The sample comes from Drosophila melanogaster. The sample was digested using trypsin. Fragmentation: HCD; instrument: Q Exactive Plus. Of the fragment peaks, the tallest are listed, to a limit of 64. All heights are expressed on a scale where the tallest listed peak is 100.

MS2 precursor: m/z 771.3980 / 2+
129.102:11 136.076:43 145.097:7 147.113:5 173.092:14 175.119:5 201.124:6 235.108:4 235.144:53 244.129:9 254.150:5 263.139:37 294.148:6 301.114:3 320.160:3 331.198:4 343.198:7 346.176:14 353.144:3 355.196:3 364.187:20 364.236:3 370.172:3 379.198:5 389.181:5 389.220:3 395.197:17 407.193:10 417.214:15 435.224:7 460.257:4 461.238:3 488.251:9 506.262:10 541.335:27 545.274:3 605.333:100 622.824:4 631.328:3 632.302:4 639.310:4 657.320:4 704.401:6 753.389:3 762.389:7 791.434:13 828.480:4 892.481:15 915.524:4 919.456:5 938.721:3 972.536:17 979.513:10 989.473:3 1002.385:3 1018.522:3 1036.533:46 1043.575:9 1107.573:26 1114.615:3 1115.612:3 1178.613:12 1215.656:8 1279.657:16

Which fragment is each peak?
y1 +K: 147.113
y2 +M[Oxidation]: 294.148
y3 +T: 395.197
y5 +PI: 605.333
y6 +V: 704.401
y7 +S: 791.434
y8 +T: 892.481
y9 +S: 979.513
y10 +G: 1036.533
y11 +A: 1107.573
y12 +A: 1178.613
y13 +T: 1279.657
b2 +YV: 263.139
b3 +T: 364.187
b4 +A: 435.224
b5 +A: 506.262
y1-H2O: 129.102
y3-CH4SO: 331.198
y5-CH4SO: 541.335
y8-CH4SO: 828.480
y10-CH4SO: 972.536
y10-H2O: 1018.522
y11-CH4SO: 1043.575
y12-CH4SO: 1114.615
y13-CH4SO: 1215.656
y13-H2O++: 631.328
b3-H2O: 346.176
b4-H2O: 417.214
b5-H2O: 488.251
b6-H2O: 545.274
b7-H2O: 632.302
b10-H2O: 919.456
a2: 235.144
parent-H2O++: 762.389
internal TA-CO: 145.097
internal TA: 173.092
internal VT: 201.124
internal TAA: 244.129
internal VTAA: 343.198
Imm-Y: 136.076
y12-CH4SO isotope: 1115.612

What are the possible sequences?
YVTAAGSTSVPITM[Oxidation]K
Estimated probability: 99%

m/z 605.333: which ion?
Ion: y5. m/z: 605.333. Corresponds to the last 5 residues (PITMK), charge 1+.